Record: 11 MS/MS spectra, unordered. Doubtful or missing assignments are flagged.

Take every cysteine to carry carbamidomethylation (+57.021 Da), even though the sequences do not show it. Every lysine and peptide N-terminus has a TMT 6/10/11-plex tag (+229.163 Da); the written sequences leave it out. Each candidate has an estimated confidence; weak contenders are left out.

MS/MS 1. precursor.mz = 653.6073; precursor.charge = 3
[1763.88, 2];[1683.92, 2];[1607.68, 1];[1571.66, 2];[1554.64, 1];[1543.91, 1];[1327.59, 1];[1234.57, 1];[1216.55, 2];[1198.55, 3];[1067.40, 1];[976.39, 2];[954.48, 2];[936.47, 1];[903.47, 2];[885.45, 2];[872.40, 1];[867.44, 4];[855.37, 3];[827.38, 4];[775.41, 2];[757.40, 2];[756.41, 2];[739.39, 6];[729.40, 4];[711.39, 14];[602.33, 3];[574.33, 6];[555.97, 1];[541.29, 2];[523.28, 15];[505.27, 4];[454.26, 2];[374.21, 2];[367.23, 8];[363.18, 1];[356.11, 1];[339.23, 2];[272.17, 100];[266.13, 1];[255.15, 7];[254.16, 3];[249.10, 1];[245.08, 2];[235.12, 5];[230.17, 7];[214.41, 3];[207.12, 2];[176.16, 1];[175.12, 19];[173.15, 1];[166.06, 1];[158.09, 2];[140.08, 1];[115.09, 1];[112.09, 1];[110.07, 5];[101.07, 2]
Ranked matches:
- HSS[Phospho]PHQSEDEEDPR (60%)
- HSSPHQS[Phospho]EDEEDPR (35%)
Source protein: Glycogen [starch] synthase, muscle (GYS1, P13807)
Protein's organism: Homo sapiens
Observed mass: 1957.800 Da
Interpreted peaks for the leading candidate:
  101.07 imm Q
  110.07 imm H
  112.09 imm R-NH3
  158.09 y1-NH3
  175.12 y1
  207.12 int(PH-CO)
  230.17 cleaved tag
  235.12 int(PH)
  245.08 int(ED)
  254.16 y2-H2O
  255.15 y2-NH3
  266.13 int(HQ)
  272.17 y2
  339.23 a1
  363.18 int(PHQ)
  367.23 b1
  454.26 b2
  523.28 b3-H3PO4
  757.40 b5-H3PO4
  827.38 a5
  855.37 b5
  885.45 b6-H3PO4
  976.39 y8
  1216.55 b9-H3PO4

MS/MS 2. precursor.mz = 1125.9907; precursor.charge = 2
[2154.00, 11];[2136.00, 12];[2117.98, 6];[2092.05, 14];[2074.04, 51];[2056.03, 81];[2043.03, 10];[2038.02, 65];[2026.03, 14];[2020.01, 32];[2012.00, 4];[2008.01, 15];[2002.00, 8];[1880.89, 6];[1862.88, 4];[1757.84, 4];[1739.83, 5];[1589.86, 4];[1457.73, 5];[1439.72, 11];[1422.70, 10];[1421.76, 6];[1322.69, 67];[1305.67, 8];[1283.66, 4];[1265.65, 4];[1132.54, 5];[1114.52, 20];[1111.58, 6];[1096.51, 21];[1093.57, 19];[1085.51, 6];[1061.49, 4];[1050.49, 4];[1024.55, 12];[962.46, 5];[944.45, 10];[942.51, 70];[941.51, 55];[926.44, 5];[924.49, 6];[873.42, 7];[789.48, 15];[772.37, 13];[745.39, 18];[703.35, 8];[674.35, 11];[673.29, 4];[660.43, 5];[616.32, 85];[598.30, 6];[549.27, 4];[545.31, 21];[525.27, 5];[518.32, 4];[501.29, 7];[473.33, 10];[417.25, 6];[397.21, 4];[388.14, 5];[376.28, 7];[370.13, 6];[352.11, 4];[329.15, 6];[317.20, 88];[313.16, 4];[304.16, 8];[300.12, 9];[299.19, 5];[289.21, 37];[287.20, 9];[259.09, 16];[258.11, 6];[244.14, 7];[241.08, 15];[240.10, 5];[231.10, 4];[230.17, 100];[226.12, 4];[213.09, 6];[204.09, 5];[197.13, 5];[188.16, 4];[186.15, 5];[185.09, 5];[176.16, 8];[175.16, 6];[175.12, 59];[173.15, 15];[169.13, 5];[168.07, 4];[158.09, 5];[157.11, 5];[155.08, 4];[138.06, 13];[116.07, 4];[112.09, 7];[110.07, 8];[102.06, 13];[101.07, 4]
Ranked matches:
- SPSDSS[Phospho]TAST[Phospho]PVAEQIER (80%)
- SPSDSST[Phospho]AST[Phospho]PVAEQIER (5%)
Source protein: Drebrin (DBN1, Q16643)
Protein's organism: Homo sapiens
Observed mass: 2249.967 Da
Interpreted peaks for the leading candidate:
  101.07 imm Q
  102.06 imm E
  112.09 imm R-NH3
  157.11 y1-H2O
  158.09 y1-NH3
  175.12 y1
  230.17 cleaved tag
  289.21 a1
  300.12 int(PSD)
  304.16 y2
  317.20 b1
  329.15 int(AEQ)
  397.21 int(PVAE)
  417.25 y3
  501.29 b3
  525.27 int(PVAEQ)
  545.31 y4
  598.30 b4-H2O
  616.32 b4
  674.35 y5
  703.35 b5
  745.39 y6
  772.37 b6-H3PO4
  873.42 b7-H3PO4
  924.49 y8-NH3
  941.51 y8
  944.45 b8-H3PO4
  1024.55 y9-H3PO4
  1111.58 y10-H3PO4
  1283.66 y12-H3PO4

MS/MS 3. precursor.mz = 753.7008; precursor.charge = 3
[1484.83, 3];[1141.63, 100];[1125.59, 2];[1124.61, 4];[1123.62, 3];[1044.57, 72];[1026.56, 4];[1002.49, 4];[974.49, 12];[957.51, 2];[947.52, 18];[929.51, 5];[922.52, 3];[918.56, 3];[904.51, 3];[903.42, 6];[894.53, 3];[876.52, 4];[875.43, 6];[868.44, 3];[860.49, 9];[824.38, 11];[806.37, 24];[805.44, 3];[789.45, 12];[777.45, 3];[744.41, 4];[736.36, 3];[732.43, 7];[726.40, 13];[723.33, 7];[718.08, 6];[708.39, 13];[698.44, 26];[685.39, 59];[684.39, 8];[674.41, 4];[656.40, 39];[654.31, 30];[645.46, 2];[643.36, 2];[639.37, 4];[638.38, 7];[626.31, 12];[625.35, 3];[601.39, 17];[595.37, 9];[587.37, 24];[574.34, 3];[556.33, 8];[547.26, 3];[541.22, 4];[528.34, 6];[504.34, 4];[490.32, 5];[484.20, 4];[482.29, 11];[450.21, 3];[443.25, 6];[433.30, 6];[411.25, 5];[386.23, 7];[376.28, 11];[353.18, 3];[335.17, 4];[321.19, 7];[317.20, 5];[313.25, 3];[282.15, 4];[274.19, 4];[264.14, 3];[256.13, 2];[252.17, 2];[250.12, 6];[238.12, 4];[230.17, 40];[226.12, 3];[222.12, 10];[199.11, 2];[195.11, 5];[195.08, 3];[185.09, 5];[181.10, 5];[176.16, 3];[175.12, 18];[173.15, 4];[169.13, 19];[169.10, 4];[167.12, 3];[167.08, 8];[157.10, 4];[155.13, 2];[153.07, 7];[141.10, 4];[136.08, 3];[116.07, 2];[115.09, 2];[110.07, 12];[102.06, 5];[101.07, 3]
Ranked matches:
- SS[Phospho]GLST[Phospho]PVPPSAGHLAHVR (90%)
- SS[Phospho]GLS[Phospho]TPVPPSAGHLAHVR (5%)
Mods: phosphorylation on S2 and phosphorylation on T6
Intensity explained: 51%
Source protein: KN motif and ankyrin repeat domain-containing protein 2 (KANK2, Q63ZY3)
Protein's organism: Homo sapiens
Observed mass: 2258.081 Da
Interpreted peaks for the leading candidate:
  110.07 imm H
  157.10 int(PS-CO)
  167.08 int(PS-H2O)
  167.12 int(PP-CO)
  175.12 y1
  185.09 int(PS)
  195.11 int(PP)
  230.17 cleaved tag
  238.12 int(PSA-H2O)
  256.13 int(PSA)
  264.14 int(PPS-H2O)
  274.19 y2
  282.15 int(PPS)
  317.20 b1
  353.18 int(PPSA)
  386.23 b2-H3PO4
  411.25 y3
  443.25 b3-H3PO4
  450.21 int(PSAGH)
  482.29 y4
  484.20 b2
  541.22 b3
  547.26 int(PPSAGH)
  556.33 b4-H3PO4
  595.37 y5
  626.31 a4
  643.36 b5-H3PO4
  654.31 b4
  723.33 b5-H2O
  732.43 y6
  789.45 y7
  824.38 b6-H3PO4
  860.49 y8
  929.51 y9-H2O
  947.52 y9
  1026.56 y10-H2O
  1044.57 y10
  1123.62 y11-H2O
  1124.61 y11-NH3
  1141.63 y11

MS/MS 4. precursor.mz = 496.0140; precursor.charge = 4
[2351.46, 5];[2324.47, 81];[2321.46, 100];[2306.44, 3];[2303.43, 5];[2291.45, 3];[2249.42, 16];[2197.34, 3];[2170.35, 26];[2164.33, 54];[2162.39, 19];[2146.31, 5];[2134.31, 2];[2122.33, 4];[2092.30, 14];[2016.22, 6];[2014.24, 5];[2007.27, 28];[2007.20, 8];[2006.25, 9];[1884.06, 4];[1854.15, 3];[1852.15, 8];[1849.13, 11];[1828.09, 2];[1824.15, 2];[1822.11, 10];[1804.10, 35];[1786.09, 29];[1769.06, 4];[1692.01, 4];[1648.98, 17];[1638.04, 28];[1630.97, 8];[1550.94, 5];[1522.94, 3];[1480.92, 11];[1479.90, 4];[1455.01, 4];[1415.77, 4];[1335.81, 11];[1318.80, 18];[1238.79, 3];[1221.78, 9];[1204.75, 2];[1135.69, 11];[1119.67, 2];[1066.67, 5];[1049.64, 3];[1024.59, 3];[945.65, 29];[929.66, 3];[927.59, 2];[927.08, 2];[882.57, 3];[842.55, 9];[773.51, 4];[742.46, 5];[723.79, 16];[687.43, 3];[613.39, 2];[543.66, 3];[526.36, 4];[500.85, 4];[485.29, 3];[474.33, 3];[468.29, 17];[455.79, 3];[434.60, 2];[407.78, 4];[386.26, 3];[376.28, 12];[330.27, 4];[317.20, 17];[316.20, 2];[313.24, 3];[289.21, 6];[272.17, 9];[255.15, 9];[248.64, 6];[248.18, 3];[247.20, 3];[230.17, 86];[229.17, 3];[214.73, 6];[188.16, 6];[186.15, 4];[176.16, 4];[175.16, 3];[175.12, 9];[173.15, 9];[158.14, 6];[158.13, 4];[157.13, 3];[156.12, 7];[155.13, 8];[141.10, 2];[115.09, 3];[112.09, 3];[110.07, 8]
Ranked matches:
- WKHRS[Phospho]LS[Phospho]PVPR (90%)
Mods: phosphorylation on S5 and phosphorylation on S7
Intensity explained: 17%
Source protein: BCLAF1 and THRAP3 family member 3 (BCLAF3, A2AJT9)
Protein's organism: Homo sapiens
Observed mass: 1980.027 Da
Interpreted peaks:
  110.07 imm H
  112.09 imm R-NH3
  175.12 y1
  230.17 cleaved tag
  255.15 y2-NH3
  272.17 y2
  455.79 b3(2+)
  468.29 y4
  773.51 b2
  882.57 a3
  1049.64 b4-NH3
  1066.67 b4
  1135.69 b5-H3PO4
  1415.77 b7-H3PO4

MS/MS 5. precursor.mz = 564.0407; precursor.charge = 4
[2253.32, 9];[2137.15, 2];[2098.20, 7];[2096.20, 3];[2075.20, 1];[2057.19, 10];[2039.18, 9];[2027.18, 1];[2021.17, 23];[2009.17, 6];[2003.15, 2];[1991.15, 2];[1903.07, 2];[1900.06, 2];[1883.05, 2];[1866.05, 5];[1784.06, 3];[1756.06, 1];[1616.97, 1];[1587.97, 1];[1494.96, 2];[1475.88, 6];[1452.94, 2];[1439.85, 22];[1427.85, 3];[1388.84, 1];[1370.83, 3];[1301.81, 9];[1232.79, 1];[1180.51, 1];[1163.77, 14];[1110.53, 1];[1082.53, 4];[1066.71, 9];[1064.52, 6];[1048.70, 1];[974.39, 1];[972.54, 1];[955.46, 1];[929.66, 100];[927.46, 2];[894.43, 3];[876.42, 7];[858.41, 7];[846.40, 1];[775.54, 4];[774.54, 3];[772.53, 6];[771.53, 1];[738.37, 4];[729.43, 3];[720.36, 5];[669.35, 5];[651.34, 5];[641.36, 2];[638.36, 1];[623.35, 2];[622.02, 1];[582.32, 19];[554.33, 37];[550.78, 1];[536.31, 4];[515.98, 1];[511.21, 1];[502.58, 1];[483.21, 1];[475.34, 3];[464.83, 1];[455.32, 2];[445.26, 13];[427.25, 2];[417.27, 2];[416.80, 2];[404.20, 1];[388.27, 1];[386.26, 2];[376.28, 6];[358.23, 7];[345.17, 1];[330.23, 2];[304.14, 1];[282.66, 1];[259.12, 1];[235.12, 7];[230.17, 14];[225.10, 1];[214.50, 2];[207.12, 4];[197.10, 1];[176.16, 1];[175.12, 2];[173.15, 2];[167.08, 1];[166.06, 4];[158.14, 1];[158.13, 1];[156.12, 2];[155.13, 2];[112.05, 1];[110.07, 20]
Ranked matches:
- QSHSS[Phospho]SS[Phospho]PHPKVK (50%)
- QSHSSS[Phospho]S[Phospho]PHPKVK (35%)
- QSHSS[Phospho]S[Phospho]SPHPKVK (5%)
- QSHS[Phospho]SSS[Phospho]PHPKVK (5%)
Source protein: Serine/arginine repetitive matrix protein 2 (SRRM2, Q9UQ35)
Protein's organism: Homo sapiens
Observed mass: 2252.134 Da
Interpreted peaks for the leading candidate:
  110.07 imm H
  197.10 int(SH-CO)
  207.12 int(PH-CO)
  225.10 int(SH)
  230.17 cleaved tag
  235.12 int(PH)
  282.66 b3-H2O(2+)
  330.23 a1
  358.23 b1
  376.28 y1
  416.80 y3(2+)
  417.27 a2
  427.25 b2-H2O
  445.26 b2
  455.32 int(PK)
  475.34 y2
  554.33 a3
  582.32 b3
  641.36 a4
  651.34 b4-H2O
  669.35 b4
  738.37 b5-H3PO4
  929.66 y4
  1066.71 y5
  1163.77 y6
  1232.79 y7-H3PO4

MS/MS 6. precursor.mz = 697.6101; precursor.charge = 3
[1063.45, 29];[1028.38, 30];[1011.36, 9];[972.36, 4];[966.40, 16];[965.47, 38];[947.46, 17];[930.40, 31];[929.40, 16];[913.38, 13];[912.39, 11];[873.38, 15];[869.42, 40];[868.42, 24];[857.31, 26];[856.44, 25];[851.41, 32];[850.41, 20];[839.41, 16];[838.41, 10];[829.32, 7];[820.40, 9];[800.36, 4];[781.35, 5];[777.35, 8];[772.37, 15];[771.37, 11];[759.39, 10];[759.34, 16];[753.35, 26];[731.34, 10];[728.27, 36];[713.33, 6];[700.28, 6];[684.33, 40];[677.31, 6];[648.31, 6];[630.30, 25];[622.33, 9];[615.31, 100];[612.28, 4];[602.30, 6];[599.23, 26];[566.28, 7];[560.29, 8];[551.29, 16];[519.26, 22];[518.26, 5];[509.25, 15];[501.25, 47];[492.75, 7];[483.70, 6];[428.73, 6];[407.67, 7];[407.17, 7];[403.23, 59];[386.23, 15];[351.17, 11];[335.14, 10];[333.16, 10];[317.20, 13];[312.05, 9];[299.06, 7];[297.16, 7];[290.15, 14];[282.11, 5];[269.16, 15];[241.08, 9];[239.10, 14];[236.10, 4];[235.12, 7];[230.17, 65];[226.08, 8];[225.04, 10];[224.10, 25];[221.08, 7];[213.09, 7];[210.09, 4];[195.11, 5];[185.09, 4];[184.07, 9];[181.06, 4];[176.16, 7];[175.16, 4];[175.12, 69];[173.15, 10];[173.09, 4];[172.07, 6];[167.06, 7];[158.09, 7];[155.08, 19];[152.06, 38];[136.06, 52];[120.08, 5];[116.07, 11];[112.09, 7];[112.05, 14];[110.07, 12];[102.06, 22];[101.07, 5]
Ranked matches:
- SS[Phospho]DEENGPPSS[Phospho]PDLDR (95%)
Mods: phosphorylation on S2 and phosphorylation on S11
Intensity explained: 53%
Source protein: Proline-rich AKT1 substrate 1 (AKT1S1, Q96B36)
Protein's organism: Homo sapiens
Observed mass: 2089.808 Da
Interpreted peaks:
  102.06 imm E
  112.09 imm R-NH3
  155.08 int(GP)
  158.09 y1-NH3
  172.07 int(NG)
  175.12 y1
  185.09 int(PS)
  195.11 int(PP)
  213.09 int(PD)
  230.17 cleaved tag
  290.15 y2
  317.20 b1
  386.23 b2-H3PO4
  403.23 y3
  483.70 y8(2+)
  501.25 b3-H3PO4
  518.26 y4
  599.23 b3
  615.31 y5
  630.30 b4-H3PO4
  684.33 y6-H3PO4
  700.28 a4
  728.27 b4
  759.34 b5-H3PO4
  771.37 y7-H3PO4
  829.32 a5
  857.31 b5
  868.42 y8-H3PO4
  873.38 b6-H3PO4
  930.40 b7-H3PO4
  965.47 y9-H3PO4
  966.40 y8
  1011.36 b7-NH3
  1028.38 b7
  1063.45 y9

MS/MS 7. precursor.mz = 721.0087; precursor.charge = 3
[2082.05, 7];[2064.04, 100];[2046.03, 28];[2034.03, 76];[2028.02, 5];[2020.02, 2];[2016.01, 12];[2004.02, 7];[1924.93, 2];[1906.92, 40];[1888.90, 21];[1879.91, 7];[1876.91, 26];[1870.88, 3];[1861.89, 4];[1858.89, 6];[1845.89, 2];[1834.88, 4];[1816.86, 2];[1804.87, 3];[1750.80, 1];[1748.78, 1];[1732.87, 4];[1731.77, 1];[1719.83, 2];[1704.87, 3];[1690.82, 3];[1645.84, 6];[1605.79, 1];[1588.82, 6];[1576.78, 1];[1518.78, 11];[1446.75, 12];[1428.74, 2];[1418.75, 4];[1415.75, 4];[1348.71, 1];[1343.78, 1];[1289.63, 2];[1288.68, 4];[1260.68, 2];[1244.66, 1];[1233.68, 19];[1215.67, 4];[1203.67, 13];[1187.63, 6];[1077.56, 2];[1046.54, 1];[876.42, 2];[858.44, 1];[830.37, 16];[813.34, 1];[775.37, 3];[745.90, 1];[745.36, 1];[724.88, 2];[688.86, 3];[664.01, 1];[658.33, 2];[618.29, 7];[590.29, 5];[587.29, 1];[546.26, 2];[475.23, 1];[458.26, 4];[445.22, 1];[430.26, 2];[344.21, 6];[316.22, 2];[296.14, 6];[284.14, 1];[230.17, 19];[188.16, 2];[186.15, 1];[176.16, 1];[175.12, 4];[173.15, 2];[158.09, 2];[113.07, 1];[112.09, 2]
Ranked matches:
- NNCPDKTSAAAGSS[Phospho]SR (40%)
- NNCPDKTSAAAGSSS[Phospho]R (35%)
- NNCPDKTSAAAGS[Phospho]SSR (20%)
Source protein: E3 ubiquitin-protein ligase HECTD1 (HECTD1, Q9ULT8)
Protein's organism: Homo sapiens
Observed mass: 2160.004 Da
Interpreted peaks for the leading candidate:
  112.09 imm R-NH3
  158.09 y1-NH3
  175.12 y1
  230.17 cleaved tag
  316.22 a1
  344.21 b1
  430.26 a2
  458.26 b2
  475.23 y5-H3PO4
  546.26 y6-H3PO4
  590.29 a3
  618.29 b3
  775.37 y9-H3PO4
  813.34 b5-NH3
  830.37 b5
  876.42 y10-H3PO4
  1187.63 b6
  1233.68 y11-H3PO4
  1260.68 a7
  1288.68 b7
  1348.71 y12-H3PO4
  1418.75 a9
  1428.74 b9-H2O
  1446.75 b9
  1588.82 b11
  1605.79 y14-H3PO4
  1645.84 b12
  1704.87 a13
  1719.83 y15-H3PO4
  1732.87 b13

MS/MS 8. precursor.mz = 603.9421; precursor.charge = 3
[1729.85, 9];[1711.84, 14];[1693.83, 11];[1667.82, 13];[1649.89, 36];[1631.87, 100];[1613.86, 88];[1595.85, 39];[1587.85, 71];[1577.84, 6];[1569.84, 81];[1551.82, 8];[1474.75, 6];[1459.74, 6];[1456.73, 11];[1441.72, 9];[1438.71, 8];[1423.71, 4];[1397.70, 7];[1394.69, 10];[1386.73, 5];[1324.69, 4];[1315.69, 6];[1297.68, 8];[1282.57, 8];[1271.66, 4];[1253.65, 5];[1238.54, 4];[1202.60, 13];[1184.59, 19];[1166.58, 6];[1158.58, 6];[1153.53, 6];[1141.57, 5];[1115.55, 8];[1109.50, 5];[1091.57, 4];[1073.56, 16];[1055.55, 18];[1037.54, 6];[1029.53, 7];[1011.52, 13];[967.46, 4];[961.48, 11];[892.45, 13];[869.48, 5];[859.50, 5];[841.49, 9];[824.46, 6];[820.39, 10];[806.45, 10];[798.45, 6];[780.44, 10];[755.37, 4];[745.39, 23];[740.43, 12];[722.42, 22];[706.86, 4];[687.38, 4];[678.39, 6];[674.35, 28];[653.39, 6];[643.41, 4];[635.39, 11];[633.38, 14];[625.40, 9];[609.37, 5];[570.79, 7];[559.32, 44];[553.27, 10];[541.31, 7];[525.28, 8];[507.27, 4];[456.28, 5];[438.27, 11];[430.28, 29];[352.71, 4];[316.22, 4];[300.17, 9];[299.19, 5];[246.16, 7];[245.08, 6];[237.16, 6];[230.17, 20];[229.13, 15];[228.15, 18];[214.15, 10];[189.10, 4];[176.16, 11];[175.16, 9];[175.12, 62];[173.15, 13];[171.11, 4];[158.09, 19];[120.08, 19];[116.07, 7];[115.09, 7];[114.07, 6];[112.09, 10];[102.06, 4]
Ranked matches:
- S[Phospho]RPTS[Phospho]FADELAAR (80%)
- SRPT[Phospho]S[Phospho]FADELAAR (15%)
Observed mass: 1808.804 Da
Interpreted peaks for the leading candidate:
  102.06 imm E
  112.09 imm R-NH3
  120.08 imm F
  158.09 y1-NH3
  175.12 y1
  228.15 b2-H3PO4(2+)
  229.13 y2-NH3
  230.17 cleaved tag
  246.16 y2
  300.17 y3-NH3
  430.28 y4
  525.28 a2
  541.31 y5-H2O
  553.27 b2
  559.32 y5
  653.39 b4-H3PO4
  674.35 y6
  745.39 y7
  820.39 b5-H3PO4
  892.45 y8
  961.48 y9-H3PO4
  967.46 b6-H3PO4
  1153.53 b8-H3PO4
  1282.57 b9-H3PO4
  1315.69 y12-H3PO4

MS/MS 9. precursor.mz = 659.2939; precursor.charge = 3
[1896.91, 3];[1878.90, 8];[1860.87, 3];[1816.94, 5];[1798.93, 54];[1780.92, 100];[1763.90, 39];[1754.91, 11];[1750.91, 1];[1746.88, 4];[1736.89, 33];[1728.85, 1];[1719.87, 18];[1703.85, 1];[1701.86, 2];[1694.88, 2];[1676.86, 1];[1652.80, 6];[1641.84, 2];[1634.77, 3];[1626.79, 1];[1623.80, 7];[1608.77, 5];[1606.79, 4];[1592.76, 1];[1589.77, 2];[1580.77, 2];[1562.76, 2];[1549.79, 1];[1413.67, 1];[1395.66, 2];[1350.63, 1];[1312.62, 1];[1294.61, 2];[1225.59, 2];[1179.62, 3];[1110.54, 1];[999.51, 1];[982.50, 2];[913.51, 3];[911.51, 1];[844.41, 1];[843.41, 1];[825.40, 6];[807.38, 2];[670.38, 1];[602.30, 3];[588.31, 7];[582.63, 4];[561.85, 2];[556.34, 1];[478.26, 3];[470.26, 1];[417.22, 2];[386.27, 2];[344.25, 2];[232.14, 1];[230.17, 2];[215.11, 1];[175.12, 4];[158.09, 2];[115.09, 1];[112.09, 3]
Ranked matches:
- RT[Phospho]SNERPGS[Phospho]GQGQGR (50%)
- RTS[Phospho]NERPGS[Phospho]GQGQGR (40%)
Source protein: Smad nuclear-interacting protein 1 (SNIP1, Q8TAD8)
Protein's organism: Homo sapiens
Observed mass: 1974.860 Da
Interpreted peaks for the leading candidate:
  112.09 imm R-NH3
  158.09 y1-NH3
  175.12 y1
  215.11 y2-NH3
  230.17 cleaved tag
  232.14 y2
  386.27 b1
  417.22 y4
  478.26 b6-H3PO4(2+)
  556.34 b3-H3PO4
  602.30 y6
  670.38 b4-H3PO4
  825.40 y9-H3PO4
  1110.54 y11-H3PO4

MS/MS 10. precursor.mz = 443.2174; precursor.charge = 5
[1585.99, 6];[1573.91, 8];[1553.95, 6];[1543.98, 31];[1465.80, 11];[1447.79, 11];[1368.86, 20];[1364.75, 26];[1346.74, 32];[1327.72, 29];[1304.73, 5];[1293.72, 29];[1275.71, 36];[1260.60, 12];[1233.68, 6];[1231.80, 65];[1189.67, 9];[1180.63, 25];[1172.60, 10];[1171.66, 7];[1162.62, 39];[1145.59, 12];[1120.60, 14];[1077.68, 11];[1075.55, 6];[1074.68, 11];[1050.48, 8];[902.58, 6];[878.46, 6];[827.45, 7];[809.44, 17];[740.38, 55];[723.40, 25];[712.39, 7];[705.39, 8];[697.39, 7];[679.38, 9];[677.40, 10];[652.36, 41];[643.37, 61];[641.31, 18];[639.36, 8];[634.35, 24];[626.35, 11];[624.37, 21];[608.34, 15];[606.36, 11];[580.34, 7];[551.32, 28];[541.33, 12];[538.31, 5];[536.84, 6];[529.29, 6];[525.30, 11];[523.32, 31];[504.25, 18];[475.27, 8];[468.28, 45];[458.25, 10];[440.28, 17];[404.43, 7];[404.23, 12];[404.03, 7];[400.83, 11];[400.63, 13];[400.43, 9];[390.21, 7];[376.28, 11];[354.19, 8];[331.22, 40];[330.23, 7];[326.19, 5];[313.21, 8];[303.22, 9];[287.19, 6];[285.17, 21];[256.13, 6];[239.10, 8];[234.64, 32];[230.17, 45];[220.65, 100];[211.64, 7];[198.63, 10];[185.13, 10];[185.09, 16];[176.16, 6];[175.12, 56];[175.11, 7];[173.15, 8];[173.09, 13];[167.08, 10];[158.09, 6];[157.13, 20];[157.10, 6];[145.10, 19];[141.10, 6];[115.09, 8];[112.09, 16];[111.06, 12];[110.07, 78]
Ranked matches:
- THTT[Phospho]ALAGRSPS[Phospho]PASGRR (35%)
- THTTALAGRS[Phospho]PS[Phospho]PASGRR (25%)
- THT[Phospho]TALAGRSPS[Phospho]PASGRR (15%)
- THTT[Phospho]ALAGRS[Phospho]PSPASGRR (10%)
Source protein: Serine/arginine repetitive matrix protein 2 (SRRM2, Q9UQ35)
Protein's organism: Homo sapiens
Observed mass: 2211.051 Da
Interpreted peaks for the leading candidate:
  110.07 imm H
  112.09 imm R-NH3
  158.09 y1-NH3
  175.12 y1
  230.17 cleaved tag
  234.64 b2(2+)
  256.13 int(PAS)
  285.17 b3(2+)
  303.22 a1
  313.21 y2-H2O
  331.22 b1
  440.28 a2
  458.25 y4-NH3
  468.28 b2
  475.27 y4
  529.29 y5-NH3
  541.33 a3
  551.32 b3-H2O
  643.37 y6
  652.36 b4-H3PO4
  712.39 y7-H3PO4
  723.40 b5-H3PO4
  809.44 y8-H3PO4
  1180.63 y12-H3PO4
  1260.60 y12-H2O
  1293.72 y13-H3PO4
  1304.73 b11-H3PO4
  1364.75 y14-H3PO4

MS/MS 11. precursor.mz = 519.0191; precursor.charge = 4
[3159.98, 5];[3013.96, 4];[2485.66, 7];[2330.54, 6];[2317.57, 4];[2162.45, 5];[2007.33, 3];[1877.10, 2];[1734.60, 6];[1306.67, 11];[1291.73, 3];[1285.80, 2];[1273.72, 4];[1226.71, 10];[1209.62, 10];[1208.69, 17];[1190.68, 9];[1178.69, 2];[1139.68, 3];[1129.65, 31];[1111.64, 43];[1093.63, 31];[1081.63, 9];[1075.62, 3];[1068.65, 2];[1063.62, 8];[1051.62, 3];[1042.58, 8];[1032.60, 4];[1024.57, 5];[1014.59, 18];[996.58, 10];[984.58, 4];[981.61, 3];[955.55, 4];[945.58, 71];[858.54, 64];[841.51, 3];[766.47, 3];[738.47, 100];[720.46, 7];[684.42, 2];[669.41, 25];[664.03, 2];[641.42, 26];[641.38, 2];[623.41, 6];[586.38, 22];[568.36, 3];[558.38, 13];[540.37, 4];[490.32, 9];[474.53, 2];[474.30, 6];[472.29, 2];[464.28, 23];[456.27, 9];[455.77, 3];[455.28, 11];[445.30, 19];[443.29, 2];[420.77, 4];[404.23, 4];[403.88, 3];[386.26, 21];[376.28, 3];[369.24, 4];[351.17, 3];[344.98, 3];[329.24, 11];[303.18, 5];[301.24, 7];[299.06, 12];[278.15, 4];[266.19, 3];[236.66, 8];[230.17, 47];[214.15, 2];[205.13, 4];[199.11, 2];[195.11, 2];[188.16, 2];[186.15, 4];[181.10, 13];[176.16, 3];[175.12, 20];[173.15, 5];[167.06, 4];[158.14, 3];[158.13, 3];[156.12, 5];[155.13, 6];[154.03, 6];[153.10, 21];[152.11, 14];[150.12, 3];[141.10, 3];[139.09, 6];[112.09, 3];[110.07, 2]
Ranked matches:
- VGSLT[Phospho]PPSS[Phospho]PKTQR (80%)
- VGSLT[Phospho]PPS[Phospho]SPKTQR (15%)
Source protein: AP2-associated protein kinase 1 (AAK1, Q2M2I8)
Protein's organism: Homo sapiens
Observed mass: 2072.047 Da
Interpreted peaks for the leading candidate:
  112.09 imm R-NH3
  175.12 y1
  230.17 cleaved tag
  301.24 a1
  303.18 y2
  329.24 b1
  386.26 b2
  403.88 y8(3+)
  404.23 y3
  420.77 y5-H2O(2+)
  445.30 a3
  455.28 b3-H2O
  464.28 y6-H3PO4(2+)
  558.38 a4
  568.36 b4-H2O
  586.38 b4
  669.41 b5-H3PO4
  684.42 int(PKTQ)
  766.47 b6-H3PO4
  841.51 y5-NH3
  858.54 y5
  1014.59 y7-H3PO4
  1111.64 y8-H3PO4
  1208.69 y9-H3PO4
  1209.62 y8
  1306.67 y9

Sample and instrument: The sample was sourced from Homo sapiens. Cleavage enzyme: trypsin. Instrument | Q Exactive HF-X. Where isotope peaks gave a fragment's charge, it was converted to its singly charged m/z.